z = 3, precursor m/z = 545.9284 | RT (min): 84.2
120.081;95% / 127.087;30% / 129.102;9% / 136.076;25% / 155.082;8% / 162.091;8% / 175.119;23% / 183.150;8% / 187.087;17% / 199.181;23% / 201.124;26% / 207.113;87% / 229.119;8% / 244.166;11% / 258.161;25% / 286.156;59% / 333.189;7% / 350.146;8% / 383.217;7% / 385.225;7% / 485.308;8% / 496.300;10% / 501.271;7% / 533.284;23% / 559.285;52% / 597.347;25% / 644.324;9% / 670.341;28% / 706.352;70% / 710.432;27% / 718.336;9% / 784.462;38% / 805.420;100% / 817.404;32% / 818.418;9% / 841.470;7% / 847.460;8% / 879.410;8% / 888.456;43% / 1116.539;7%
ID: EAFADC(cam)TMLTIAHR, probability 99%
Modifications: carbamidomethylation on C6
Formula: C69H110N20O22S2
Monoisotopic mass: 1634.7545 Da
Neutral mass: 1634.763 Da
Marked peaks:
120.08 imm(F)
175.12 y1
383.22 y3
496.30 y4
597.35 y5
710.43 y6
841.47 y7

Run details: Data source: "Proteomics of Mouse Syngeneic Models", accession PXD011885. Species sampled: Mus musculus. Experimental condition: strain: RENCA; tumor type: renal cancer; extract: membrane-enriched fraction. The peptides result from digestion with trypsin. These are HCD spectra acquired on Q Exactive.